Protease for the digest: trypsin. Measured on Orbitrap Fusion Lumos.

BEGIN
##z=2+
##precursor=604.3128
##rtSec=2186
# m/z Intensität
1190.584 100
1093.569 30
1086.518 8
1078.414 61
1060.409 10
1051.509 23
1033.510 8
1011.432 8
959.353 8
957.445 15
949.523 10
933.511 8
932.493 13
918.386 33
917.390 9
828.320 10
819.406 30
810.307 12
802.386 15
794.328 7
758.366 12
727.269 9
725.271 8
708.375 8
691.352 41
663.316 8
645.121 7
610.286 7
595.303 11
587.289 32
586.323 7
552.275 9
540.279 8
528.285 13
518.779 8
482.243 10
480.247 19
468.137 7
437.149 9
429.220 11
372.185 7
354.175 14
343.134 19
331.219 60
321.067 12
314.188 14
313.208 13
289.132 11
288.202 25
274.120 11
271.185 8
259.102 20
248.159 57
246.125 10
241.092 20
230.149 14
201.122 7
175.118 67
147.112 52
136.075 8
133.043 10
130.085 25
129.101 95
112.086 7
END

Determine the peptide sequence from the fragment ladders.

Precursor (2+) at m/z 604.3128: neutral mass 1206.611 Da.

The y ladder begins at 19.018 (water plus a proton) and is read from the C-terminus:
y1 175.118: +156.100 = R
y2 331.219: +156.101 = R
y ion 708.375: +377.156 = an unassigned stretch
y ion 949.523: +241.148 = possibly L/I + Q
y ion 1093.569: +144.046 = possibly G + S
Remainder from the last y ion to MH+: 114.05 = N

With a proton (1.007) as the starting point, the b ladder from the N-terminus reads:
b ion 259.102: +258.095 = a mass that would fit E + E
b ion 372.185: +113.083 = L/I
b ion 663.316: +291.131 = possibly Q + Y
b ion 1033.510: +370.194 = an unassigned stretch
From the end of the b ladder to the whole peptide (MH+, less water): 156.10 = R

Across the two ladders, b 372.185 to the complement of y 708.375: 128.07 = Q
Across the two ladders, b 663.316 to the complement of y 708.375: 163.07 = Y
Across the two ladders, b 663.316 to the complement of y 331.219: 214.09 = possibly D + V

These steps get as far as N[gap 144.046]LQY[gap 214.09]RR, leaving the gaps open. Each L may be isoleucine.

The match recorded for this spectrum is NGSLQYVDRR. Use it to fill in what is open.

- GS: calculated 144.053, observed 144.046
- VD: calculated 214.095, observed 214.09
Calculated mass 1206.611 Da; observed 1206.611 Da.

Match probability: 0.99
Peak identities: 175.118 y1 | 331.219 y2 | 691.352 y5-17 | 1093.569 y9 | 819.406 y6-17 | 241.092 b3-18 | 259.102 b3 | 354.175 b4-18 | 314.188 y2-17 | 528.285 y4-17 | 932.493 y7-17 | 313.208 y2-18 | 595.303 precursor-18^2 | 429.220 y3-17 | 949.523 y7 | 1033.510 b9 | 136.075 imm(Y) | 663.316 b6 | 518.779 y8^2 | 708.375 y5 | 112.086 imm(R-17) | 372.185 b4